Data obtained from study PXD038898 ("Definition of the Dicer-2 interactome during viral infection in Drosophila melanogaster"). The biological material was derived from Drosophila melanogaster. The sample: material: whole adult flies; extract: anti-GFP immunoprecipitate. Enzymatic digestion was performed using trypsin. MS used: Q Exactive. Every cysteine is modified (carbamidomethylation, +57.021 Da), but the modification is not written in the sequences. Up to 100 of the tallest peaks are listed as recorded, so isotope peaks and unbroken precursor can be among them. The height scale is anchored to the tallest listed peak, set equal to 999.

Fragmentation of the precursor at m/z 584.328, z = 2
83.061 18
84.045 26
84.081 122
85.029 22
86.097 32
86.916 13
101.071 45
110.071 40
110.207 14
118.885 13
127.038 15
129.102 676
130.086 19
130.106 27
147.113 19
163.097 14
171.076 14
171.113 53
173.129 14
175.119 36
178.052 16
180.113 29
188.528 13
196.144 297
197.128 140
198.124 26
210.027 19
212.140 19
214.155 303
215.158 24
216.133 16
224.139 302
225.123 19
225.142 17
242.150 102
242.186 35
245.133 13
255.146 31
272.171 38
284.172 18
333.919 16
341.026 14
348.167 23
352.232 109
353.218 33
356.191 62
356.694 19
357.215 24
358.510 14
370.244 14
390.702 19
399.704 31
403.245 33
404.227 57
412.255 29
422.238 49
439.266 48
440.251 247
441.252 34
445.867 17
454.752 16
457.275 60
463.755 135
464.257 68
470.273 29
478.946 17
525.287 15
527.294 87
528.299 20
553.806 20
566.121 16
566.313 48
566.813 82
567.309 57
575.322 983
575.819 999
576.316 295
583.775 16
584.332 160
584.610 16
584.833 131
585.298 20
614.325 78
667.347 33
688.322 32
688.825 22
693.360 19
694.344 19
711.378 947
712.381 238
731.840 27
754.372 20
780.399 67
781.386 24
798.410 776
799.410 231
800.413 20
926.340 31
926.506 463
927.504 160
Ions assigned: 175.119: y1 | 272.171: y2 | 470.273: y4 | 527.294: y5 | 614.325: y6 | 711.378: y7 | 356.191: y7^2+ | 798.410: y8 | 399.704: y8^2+ | 926.506: y9 | 463.755: y9^2+ | 242.150: b2 | 370.244: b3 | 457.275: b4 | 255.146: y2-17 | 693.360: y7-18 | 694.344: y7-17 | 780.399: y8-18 | 781.386: y8-17 | 390.702: y8-18^2+ | 454.752: y9-18^2+ | 224.139: b2-18 | 225.123: b2-17 | 352.232: b3-18 | 353.218: b3-17 | 439.266: b4-18 | 440.251: b4-17 | 101.071: a1 | 214.155: a2 | 575.322: p-18^2+ | 575.819: p-17^2+ | 198.124: KS-18 internal | 216.133: KS internal | 242.186: LK internal | 84.045: immonium Q-17 | 84.081: immonium K-17 | 86.097: immonium L/I | 215.158: a2 13C | 225.142: b2-18 13C | 356.694: y7^2+ 13C | 441.252: b4-17 13C | 464.257: y9^2+ 13C | 528.299: y5 13C | 576.316: p-17^2+ 13C | 712.381: y7 13C | 799.410: y8 13C | 800.413: y8 13C2 | 927.504: y9 13C
Proposed peptide: QLKSPSGPTPR
Est. probability: 0.99
Alternative assignments: none
PTMs: none
Monoisotopic mass: 1166.6408 Da
Explained intensity: 75%
Cleavages seen: 8 of 10
Source protein: LD47970p (anon-WO0172774.58, Q9VTZ7)
Position in protein: 114-124
Measured neutral mass: 1166.641 Da
Order not shown by the fragments: Q1-L2, P8-T9